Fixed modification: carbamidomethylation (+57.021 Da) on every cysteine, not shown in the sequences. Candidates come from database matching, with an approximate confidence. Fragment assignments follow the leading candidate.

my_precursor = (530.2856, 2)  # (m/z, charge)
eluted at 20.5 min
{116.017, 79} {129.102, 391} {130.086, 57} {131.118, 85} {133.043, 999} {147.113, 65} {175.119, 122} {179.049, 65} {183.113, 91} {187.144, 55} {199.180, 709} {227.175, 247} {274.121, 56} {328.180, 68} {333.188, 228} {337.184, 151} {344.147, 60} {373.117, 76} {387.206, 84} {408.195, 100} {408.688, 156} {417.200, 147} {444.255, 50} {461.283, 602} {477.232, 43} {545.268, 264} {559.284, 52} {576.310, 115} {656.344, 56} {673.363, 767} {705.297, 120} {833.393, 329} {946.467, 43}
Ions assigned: 133.04 (imm C(cam)) | 673.36 (y6) | 199.18 (a2) | 461.28 (y4) | 129.10 (y1-H2O) | 833.39 (y7) | 227.18 (b2) | 408.69 (y7-NH3^2) | 337.18 (y6^2) | 417.20 (y7^2) | 576.31 (y5) | 408.20 (y7-H2O^2) | 387.21 (b3) | 373.12 (int CPD) | 328.18 (y6-H2O^2) | 147.11 (y1) | 130.09 (y1-NH3) | 274.12 (int LC) | 559.28 (y5-NH3) | 444.26 (y4-NH3)
Possible peptides:
#1 LLCPDGTRK (almost certain)
Mods: only the fixed ones | Precursor error: +2.2 ppm | Backbone bonds with an ion: 5 of 8 | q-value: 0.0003 | Stretches of unproven order: G6-R8

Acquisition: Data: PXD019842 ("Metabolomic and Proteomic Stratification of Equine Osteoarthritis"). The sample analysed here came from Equus caballus. Sample conditions: material: synovial fluid; extract: native (no depletion). Proteolysis: trypsin. Source instrument: Q Exactive.